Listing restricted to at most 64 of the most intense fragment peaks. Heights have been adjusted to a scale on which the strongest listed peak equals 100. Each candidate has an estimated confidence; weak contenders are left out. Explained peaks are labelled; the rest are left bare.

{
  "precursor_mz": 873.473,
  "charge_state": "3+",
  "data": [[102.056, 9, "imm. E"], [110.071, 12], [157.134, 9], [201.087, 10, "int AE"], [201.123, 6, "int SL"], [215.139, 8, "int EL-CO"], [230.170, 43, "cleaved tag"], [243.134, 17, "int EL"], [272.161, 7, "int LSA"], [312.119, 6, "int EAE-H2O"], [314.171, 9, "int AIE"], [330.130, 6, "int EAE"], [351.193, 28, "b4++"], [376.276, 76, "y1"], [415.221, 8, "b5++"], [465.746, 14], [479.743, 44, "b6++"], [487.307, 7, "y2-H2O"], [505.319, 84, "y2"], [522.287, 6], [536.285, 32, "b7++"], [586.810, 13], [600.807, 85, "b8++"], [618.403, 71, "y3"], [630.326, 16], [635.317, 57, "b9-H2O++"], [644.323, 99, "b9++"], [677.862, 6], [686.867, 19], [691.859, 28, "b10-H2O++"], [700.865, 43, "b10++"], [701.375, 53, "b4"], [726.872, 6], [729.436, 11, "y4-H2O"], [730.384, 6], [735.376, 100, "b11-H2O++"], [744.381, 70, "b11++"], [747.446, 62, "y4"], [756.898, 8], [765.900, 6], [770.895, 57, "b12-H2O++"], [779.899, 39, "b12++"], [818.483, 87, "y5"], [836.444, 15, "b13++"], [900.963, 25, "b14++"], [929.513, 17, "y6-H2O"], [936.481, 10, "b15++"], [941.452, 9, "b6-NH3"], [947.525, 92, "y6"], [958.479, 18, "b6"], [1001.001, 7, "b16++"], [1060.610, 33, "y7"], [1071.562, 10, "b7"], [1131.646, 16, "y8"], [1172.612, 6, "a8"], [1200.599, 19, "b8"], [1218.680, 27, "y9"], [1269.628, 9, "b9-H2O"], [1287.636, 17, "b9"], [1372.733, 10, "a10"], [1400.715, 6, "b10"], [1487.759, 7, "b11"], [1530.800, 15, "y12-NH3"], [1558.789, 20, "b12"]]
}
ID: [+229.1629]-RAEDQELESLSAIEAELEK[+229.1629], probability 0.99
Molecular formula: C106[13C]8H190N26[15N]2O41
Share of listed intensity explained: 93%
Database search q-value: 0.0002
Taxon: Rattus norvegicus
Observed mass: 2617.397 Da
Residues whose order the peaks leave open: R1-D4

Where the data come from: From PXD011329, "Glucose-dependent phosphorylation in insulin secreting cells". Sample origin: Rattus norvegicus. Sample conditions: strain: INS-1E; material: cell lysate; medium: Krebs-Ringer bicarbonate HEPES buffer; extract: TiO2 phosphopeptide-enriched; multiplexed conditions: high glucose 16.7 mM and low glucose 2.5 mM at 5, 30 and 60 min. The protease used was trypsin. The measurements were made on LTQ Orbitrap Elite.